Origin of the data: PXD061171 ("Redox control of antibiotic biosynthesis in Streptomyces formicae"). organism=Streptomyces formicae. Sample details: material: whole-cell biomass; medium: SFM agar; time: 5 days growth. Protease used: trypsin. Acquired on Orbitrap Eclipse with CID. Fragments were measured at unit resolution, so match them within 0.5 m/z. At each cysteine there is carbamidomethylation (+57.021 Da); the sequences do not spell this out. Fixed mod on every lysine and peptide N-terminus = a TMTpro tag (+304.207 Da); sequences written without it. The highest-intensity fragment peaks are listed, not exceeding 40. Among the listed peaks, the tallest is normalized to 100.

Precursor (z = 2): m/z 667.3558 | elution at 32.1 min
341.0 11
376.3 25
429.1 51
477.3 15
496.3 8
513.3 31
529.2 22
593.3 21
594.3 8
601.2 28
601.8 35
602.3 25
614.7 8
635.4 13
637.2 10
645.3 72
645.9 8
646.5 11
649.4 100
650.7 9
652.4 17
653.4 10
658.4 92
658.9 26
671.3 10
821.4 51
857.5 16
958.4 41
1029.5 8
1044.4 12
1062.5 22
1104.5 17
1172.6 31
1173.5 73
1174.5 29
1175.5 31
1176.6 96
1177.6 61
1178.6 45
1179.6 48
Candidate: ATGEGTPGSPR
Match confidence: secure, 99%
Modifications: only the fixed ones | Molecular formula: C49[13C]7H93N15[15N]2O20 | Monoisotopic mass: 1332.6958 Da | Error: +0.9 ppm | Backbone bonds with an ion: 5 of 10 | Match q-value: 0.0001 | Measured neutral mass: 1332.697 Da
Ion assignments: 513.3 -> y5 | 671.3 -> y7 | 857.5 -> y9 | 429.1 -> y9++ | 958.4 -> y10 | 376.3 -> b1 | 477.3 -> b2 | 821.4 -> b6 | 1062.5 -> b9 | 496.3 -> y5-NH3 | 645.3 -> b4-H2O | 635.4 -> a4 | 658.4 -> p-H2O++